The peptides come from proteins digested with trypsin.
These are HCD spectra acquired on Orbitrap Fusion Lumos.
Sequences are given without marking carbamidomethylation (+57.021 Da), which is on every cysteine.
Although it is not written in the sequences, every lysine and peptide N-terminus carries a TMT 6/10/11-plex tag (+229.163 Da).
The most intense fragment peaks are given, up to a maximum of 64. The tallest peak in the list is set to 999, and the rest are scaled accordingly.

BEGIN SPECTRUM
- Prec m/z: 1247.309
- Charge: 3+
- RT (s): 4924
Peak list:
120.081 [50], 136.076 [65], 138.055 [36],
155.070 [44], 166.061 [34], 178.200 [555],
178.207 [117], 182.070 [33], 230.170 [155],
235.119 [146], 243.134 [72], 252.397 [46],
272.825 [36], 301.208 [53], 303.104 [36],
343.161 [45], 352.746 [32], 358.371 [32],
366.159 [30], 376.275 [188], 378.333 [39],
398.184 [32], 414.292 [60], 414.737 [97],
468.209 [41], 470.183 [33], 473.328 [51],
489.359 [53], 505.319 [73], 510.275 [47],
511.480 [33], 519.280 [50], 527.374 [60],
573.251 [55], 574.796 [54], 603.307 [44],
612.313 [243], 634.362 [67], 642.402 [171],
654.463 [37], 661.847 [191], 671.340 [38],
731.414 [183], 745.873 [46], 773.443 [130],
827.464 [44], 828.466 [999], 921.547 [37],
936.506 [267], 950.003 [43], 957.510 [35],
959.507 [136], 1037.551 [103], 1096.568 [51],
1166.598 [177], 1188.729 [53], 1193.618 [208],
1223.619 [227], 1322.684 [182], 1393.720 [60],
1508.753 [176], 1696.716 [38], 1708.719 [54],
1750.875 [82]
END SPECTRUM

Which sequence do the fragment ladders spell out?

A precursor at m/z 1247.309 with charge 3+ means a neutral mass of 3738.905 Da.

y series (read from the C-terminus; start 19.018, water plus a proton):
y1 376.275: +357.257 = K(+229.16)
y2 505.319: +129.044 = E
y3 634.362: +129.043 = E
y4 731.414: +97.052 = P
y5 828.466: +97.052 = P
y6 959.507: +131.041 = M
y7 1096.568: +137.061 = H
y8 1193.618: +97.050 = P
Subtract the last y ion from the whole peptide (MH+): 2546.29 = a gap of unknown composition

b ladder (N-terminus first), start = proton (1.007):
b1 301.208: +300.201 = A with the terminal +229.16
b2 414.292: +113.084 = L/I
b3 527.374: +113.082 = L/I
b4 642.402: +115.028 = D
b5 773.443: +131.041 = M
b6 936.506: +163.063 = Y
b7 1037.551: +101.045 = T
b8 1166.598: +129.047 = E
b9 1223.619: +57.021 = G
b10 1322.684: +99.065 = V
b11 1393.720: +71.036 = A
b12 1508.753: +115.033 = D
b14 1750.875: +242.122 = a mass that would fit E + L/I

b 1750.875 plus y 1193.618 differs from the neutral mass plus two protons by 796.43 = a gap of unknown composition

Partial sequence: ALLDMYTEGVAD[gap 242.122][gap 796.43]PHMPPEEK. Leu and Ile weigh the same, so both are written L.

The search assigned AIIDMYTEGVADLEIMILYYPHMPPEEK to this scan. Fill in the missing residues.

Gap 242.122 -> LE (242.127)
Gap 796.43 -> IMILYY (796.419)
Peptide mass: 3738.900 Da (calculated).

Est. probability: 99%
Peak labels: 828.47 is y5 | 936.51 is b6 | 1223.62 is b9 | 1193.62 is y8 | 376.28 is y1 | 731.41 is y4 | 1322.68 is b10 | 1166.60 is b8 | 1508.75 is b12 | 642.40 is b4 | 230.17 is whole tag | 235.12 is int. PH | 959.51 is y6 | 773.44 is b5 | 1037.55 is b7 | 414.74 is y5^2 | 1750.88 is b14 | 505.32 is y2 | 243.13 is int. LE | 634.36 is y3 | 136.08 is imm. Y | 414.29 is b2 | 527.37 is b3 | 1393.72 is b11 | 301.21 is b1 | 1096.57 is y7 | 343.16 is int. GVAD | 398.18 is int. YPH | 366.16 is int. PHM